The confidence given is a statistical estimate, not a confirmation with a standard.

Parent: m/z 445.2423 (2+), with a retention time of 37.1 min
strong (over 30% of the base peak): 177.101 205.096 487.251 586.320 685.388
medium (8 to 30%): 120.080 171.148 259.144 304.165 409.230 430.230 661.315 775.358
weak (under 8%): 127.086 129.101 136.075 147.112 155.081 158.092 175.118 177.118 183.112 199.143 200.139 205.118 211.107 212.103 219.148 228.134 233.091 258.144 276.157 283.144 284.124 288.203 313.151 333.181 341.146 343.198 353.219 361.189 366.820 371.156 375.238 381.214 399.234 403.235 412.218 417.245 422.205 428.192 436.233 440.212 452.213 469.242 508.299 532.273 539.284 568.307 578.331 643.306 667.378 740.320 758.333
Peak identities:
y1 +K	147.112
y2 +E	276.157
y3 +G	333.181
y4 +P	430.230
y5 +G	487.251
y6 +V	586.320
y7 +V	685.388
y7^2	343.198
b2 +GF	205.096
b3 +V	304.165
b4 +V	403.235
y1-H2O	129.101
y2-H2O	258.144
y4-H2O	412.218
y5-H2O	469.242
y6-H2O	568.307
y7-H2O	667.378
a2	177.101
a4	375.238
prec-H2O^2	436.233
int(GP-CO)	127.086
int(GP)	155.081
int(VV-CO)	171.148
int(VV)	199.143
int(GPG)	212.103
int(PGE)	284.124
int(GPGE)	341.146
int(VVGP)	353.219
immonium F	120.080
Rank 1: GFVVGPGEK (99%)
PTMs: none; Elemental formula: C41H64N10O12; Theoretical neutral mass: 888.4705 Da; Error: -0.5 ppm; Backbone bonds with an ion: 7 of 8; Observed mass: 888.470 Da; Residues whose order the peaks leave open: G1-F2

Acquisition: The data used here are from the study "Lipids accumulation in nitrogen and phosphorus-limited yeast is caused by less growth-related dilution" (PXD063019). Species listed for the study: Yarrowia lipolytica and Rhodotorula toruloides. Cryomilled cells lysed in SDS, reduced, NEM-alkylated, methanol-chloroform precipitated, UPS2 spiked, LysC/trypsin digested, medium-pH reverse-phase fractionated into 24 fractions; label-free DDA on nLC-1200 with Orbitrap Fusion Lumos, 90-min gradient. Recorded for this sample: strain: IFO0880; material: cells; method: label-free data-dependent acquisition, Orbitrap Fusion Lumos. Enzyme used for proteolysis: trypsin. The method of fragmentation was HCD.